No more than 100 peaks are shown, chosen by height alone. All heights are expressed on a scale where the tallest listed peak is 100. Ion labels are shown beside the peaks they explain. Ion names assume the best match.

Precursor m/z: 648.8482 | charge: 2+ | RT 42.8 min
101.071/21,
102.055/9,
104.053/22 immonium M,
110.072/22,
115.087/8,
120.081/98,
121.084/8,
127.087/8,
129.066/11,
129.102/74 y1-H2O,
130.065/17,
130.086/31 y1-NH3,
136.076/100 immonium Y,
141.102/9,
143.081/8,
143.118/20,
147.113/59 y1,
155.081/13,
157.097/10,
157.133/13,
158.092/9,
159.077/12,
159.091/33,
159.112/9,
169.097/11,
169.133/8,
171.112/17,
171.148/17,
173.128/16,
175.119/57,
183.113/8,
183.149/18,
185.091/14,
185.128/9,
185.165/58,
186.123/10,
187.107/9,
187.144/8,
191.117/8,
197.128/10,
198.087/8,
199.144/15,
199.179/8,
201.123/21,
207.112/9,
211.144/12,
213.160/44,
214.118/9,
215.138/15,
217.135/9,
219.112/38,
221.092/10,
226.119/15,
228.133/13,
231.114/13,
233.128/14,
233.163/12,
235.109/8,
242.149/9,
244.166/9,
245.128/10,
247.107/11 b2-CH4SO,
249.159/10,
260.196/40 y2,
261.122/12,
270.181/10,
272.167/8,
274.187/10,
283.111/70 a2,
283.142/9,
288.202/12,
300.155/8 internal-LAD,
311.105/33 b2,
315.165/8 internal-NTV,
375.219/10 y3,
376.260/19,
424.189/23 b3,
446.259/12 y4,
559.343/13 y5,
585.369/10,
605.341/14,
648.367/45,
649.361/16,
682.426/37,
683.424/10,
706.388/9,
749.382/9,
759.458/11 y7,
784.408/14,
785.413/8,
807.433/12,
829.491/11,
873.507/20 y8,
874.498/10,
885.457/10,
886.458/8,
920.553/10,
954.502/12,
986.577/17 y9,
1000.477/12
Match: M(+15.99)YLNTVLADIK (prob. 0.99)
PTMs: oxidation on M1 | Monoisotopic mass: 1295.6795 Da | Backbone bonds with an ion: 8 of 10 | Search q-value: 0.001 | Protein: Uncharacterized protein (PCOR1329_LOCUS53343, A0ABN9V2C1) | Location: 1-11 | Precursor neutral mass: 1295.682 Da | Order not shown by the fragments: M1-Y2, T5-V6

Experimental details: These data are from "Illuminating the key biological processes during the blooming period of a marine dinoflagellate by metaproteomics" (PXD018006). The analysed material came from Prorocentrum donghaiense. Sample conditions: material: cells (field phytoplankton); setting: coastal sea, dinoflagellate bloom area; extract: tryptic peptides, high-pH reversed-phase fraction. Enzyme: trypsin. How were the spectra acquired? On Q Exactive HF, using HCD.